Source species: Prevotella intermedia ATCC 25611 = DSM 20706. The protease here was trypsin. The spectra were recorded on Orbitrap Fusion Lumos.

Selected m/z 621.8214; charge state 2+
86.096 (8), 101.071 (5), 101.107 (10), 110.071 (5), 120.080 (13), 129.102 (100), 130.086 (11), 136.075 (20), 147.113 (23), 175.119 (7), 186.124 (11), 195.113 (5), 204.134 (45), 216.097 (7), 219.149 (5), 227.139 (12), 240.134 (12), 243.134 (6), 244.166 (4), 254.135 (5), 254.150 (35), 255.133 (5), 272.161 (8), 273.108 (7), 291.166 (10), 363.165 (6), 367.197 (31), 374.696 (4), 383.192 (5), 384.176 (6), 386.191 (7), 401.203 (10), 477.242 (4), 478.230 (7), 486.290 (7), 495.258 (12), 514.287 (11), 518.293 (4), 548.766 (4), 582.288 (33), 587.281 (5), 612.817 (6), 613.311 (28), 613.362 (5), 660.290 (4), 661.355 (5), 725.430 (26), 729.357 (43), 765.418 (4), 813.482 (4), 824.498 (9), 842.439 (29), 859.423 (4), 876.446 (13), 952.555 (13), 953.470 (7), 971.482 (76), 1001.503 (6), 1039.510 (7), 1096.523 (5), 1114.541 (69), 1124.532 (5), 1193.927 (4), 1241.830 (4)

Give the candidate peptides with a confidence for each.
KE(me)EIFSQYGK
Confidence: 0.90

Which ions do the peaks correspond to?
86.096 immonium L/I
101.071 immonium Q
101.107 a1
120.080 immonium F
129.102 y1-H2O
130.086 y1-NH3
136.075 immonium Y
147.113 y1
186.124 y2-H2O
204.134 y2
216.097 int(SQ)
243.134 int(EI)
244.166 a2
254.150 b2-H2O
255.133 b2-NH3
272.161 b2
273.108 int(E(me)E)
363.165 int(FSQ)
367.197 y3
374.696 b6++
383.192 b3-H2O
384.176 b3-NH3
386.191 int(E(me)EI)
401.203 b3
477.242 y8-H2O++
478.230 y4-NH3
486.290 a4
495.258 y4
514.287 b4
548.766 b9++
582.288 y5
612.817 prec-H2O++
613.311 prec-NH3++
661.355 b5
729.357 y6
842.439 y7
859.423 b7-NH3
876.446 b7
953.470 y8-H2O
971.482 y8
1039.510 b8
1096.523 b9
1114.541 y9

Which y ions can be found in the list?
y1, y2, y3, y4, y5, y6, y7, y8 and y9.

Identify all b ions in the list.
b2, b3, b4, b5, b6, b7, b8 and b9.

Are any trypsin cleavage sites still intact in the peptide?
1; cleavage was missed after K1.

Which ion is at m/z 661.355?
m/z 661.355 is labelled b5, which refers to the first 5 residues (KEEIF), charge 1+.